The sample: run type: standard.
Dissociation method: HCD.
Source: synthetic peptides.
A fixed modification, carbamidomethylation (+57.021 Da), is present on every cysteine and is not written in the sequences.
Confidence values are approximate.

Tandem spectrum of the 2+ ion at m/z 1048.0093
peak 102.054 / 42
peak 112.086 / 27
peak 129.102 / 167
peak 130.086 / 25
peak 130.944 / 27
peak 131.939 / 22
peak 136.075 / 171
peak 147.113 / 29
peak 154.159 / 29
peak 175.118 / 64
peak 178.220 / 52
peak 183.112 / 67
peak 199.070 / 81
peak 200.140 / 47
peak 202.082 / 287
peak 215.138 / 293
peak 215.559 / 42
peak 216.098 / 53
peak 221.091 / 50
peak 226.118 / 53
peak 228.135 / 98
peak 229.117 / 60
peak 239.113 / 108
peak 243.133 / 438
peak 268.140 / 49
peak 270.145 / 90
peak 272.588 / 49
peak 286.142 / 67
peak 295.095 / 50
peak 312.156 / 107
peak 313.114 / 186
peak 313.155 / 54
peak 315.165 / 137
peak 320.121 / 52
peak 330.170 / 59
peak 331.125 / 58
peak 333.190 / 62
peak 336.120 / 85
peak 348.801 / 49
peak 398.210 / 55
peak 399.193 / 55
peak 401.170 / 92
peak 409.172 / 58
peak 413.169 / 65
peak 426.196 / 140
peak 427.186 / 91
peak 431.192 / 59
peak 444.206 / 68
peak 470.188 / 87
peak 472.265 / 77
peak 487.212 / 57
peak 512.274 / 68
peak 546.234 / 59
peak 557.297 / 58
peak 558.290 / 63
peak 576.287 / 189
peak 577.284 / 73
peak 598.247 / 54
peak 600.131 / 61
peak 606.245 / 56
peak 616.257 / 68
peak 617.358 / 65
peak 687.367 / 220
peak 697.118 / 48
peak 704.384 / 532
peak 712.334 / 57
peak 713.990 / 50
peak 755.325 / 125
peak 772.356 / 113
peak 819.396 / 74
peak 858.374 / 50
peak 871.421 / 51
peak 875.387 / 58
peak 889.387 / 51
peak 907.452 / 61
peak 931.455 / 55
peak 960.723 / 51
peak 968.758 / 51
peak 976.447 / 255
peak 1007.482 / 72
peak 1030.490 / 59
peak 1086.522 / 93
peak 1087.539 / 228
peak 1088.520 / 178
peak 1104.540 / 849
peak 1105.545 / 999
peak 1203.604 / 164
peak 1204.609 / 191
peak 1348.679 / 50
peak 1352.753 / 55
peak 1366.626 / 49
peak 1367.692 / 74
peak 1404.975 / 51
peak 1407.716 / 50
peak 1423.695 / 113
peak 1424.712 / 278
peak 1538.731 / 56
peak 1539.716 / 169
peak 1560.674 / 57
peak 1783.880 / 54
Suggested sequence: LESNLDGYVPTSDSQRWK
Estimated probability: 99%
Mods: none; Elemental formula: C91H139N25O32; Matched intensity: 56%; Backbone bonds with an ion: 13 of 17; Measured neutral mass: 2094.004 Da; Order taken from the database: L1-E2, G7-Y8, T11-S12, Q15-R16
Marked peaks:
m/z 147.113: y1 +K
m/z 333.190: y2 +W
m/z 617.358: y4 +QR
m/z 704.384: y5 +S
m/z 819.396: y6 +D
m/z 1007.482: y8 +TS
m/z 1104.540: y9 +P
m/z 1203.604: y10 +V
m/z 1423.695: y12 +GY
m/z 1538.731: y13 +D
m/z 243.133: b2 +LE
m/z 330.170: b3 +S
m/z 444.206: b4 +N
m/z 557.297: b5 +L
m/z 1088.520: b10
m/z 129.102: y1-H2O
m/z 130.086: y1-NH3
m/z 472.265: y3-NH3
m/z 687.367: y5-NH3
m/z 1086.522: y9-H2O
m/z 1348.679: y11-H2O
m/z 312.156: b3-H2O
m/z 426.196: b4-H2O
m/z 427.186: b4-NH3
m/z 875.387: b8-NH3
m/z 215.138: a2
m/z 286.142: int. LDG
m/z 313.114: int. ESN-H2O
m/z 315.165: int. SNL
m/z 331.125: int. ESN
m/z 336.120: int. DGY
m/z 616.257: int. PTSDSQ
m/z 102.054: imm(E)
m/z 112.086: imm(R-NH3)
m/z 136.075: imm(Y)
m/z 1105.545: y9 isotope
m/z 1204.609: y10 isotope